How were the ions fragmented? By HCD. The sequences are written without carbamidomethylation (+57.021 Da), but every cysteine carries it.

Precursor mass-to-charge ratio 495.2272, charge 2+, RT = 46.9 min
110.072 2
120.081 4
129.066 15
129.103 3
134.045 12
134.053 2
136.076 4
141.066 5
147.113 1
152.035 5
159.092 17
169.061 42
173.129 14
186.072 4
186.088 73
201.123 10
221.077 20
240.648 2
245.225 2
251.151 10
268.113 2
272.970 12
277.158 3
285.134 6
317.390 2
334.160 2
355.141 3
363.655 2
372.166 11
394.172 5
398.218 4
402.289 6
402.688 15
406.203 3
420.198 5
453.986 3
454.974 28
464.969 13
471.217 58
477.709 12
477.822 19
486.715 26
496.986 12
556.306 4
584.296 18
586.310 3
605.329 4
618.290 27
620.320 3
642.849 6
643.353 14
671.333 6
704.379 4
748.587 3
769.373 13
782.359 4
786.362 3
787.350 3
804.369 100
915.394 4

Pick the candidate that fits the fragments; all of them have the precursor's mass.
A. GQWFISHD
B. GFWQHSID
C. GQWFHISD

(C)
Matches (b and y ions) = 7 for A, 4 for B and 10 for C.

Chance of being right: 99%
Ion assignments: 110.072 = Imm-H | 120.081 = Imm-F | 134.045 = y1 | 159.092 = Imm-W | 169.061 = b2-17 | 173.129 = IS-28 internal | 186.088 = b2 | 201.123 = IS internal | 221.077 = y2 | 251.151 = HI internal | 285.134 = FH internal | 334.160 = y3 | 355.141 = b3-17 | 372.166 = b3 | 398.218 = FHI internal | 402.688 = y6(2+) | 420.198 = b7-17(2+) | 471.217 = y4 | 486.715 = precursor-17(2+) | 584.296 = WFHI internal | 618.290 = y5 | 769.373 = b6 | 786.362 = y6-18 | 804.369 = y6 | 915.394 = y7-17